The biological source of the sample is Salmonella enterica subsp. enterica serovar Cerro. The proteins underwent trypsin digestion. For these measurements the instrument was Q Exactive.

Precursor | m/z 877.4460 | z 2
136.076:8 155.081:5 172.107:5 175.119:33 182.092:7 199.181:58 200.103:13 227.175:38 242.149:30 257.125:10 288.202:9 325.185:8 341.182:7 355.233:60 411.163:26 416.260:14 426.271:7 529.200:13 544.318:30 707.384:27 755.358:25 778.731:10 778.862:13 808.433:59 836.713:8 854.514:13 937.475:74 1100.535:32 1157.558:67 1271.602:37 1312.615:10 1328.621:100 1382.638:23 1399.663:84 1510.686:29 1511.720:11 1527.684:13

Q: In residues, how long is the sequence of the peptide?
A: A total of 15 residues.

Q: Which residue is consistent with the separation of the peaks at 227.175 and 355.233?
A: The gap amounts to 128.058; the matching residue is glutamine (Q) at residue mass 128.059.

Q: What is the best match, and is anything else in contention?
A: LLQAGNGYETYQQLR
P(correct): 99%

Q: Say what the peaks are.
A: y11 1328.62 | y12 1399.66 | y7 937.48 | y9 1157.56 | b3 355.23 | y6 808.43 | a2 199.18 | b2 227.18 | y10 1271.60 | y1 175.12 | y8 1100.54 | internal LQ 242.15 | y4 544.32 | y13-NH3 1510.69 | y5 707.38 | y13-H2O^2 755.36 | y12-NH3 1382.64 | y3 416.26 | internal QA 200.10 | internal QQ 257.13 | y2 288.20 | imm. Y 136.08 | b4 426.27 | internal QA-CO 172.11

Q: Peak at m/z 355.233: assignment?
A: That peak, m/z 355.233, is b3: the first 3 residues (LLQ), charge 1+.

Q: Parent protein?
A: Poly(A) polymerase I (pcnB, Q8ZRQ8, Salmonella typhimurium), residues 253 to 267; it is shared, with other genes numbering 1.

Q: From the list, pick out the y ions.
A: y1, y2, y3, y4, y5, y6, y7, y8, y9, y10, y11 and y12.